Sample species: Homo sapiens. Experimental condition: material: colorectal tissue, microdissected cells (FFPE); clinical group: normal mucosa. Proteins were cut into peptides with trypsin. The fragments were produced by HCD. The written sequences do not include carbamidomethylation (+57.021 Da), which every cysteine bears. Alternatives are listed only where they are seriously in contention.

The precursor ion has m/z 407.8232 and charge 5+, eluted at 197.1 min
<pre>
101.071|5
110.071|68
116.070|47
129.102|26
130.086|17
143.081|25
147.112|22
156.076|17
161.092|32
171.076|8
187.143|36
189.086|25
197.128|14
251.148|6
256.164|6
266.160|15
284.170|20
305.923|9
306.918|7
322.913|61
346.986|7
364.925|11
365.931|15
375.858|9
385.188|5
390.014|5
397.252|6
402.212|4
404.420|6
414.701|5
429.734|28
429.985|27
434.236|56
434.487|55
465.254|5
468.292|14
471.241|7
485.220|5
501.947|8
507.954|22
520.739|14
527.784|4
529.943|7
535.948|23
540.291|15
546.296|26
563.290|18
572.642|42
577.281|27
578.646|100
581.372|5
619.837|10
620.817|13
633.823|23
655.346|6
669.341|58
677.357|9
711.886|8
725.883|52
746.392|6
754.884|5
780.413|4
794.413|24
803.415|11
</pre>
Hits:
1. STLPDADREREAILAIHK	0.99
Theoretical neutral mass: 2034.0858 Da
Precursor error: -3.0 ppm
Intensity explained: 32%
Source protein: Alpha-actinin-4 (ACTN4, O43707)
Location: 575-592
Taxon: Homo sapiens
Measured neutral mass: 2034.080 Da
Order taken from the database: S1-T2, A6-I13
Fragment ions: {"H immonium": 110.07, "y(1)-H2O": 129.10, "y(1)-NH3": 130.09, "y(1)": 147.11, "a(2)": 161.09, "b(2)-H2O": 171.08, "b(2)": 189.09, "y(2)-H2O": 266.16, "y(2)": 284.17, "y(3)": 397.25, "precursor-NH3(5+)": 404.42, "y(4)": 468.29, "y(13)(3+)": 507.95, "y(14)(3+)": 546.30, "y(15)(3+)": 578.65, "y(5)": 581.37}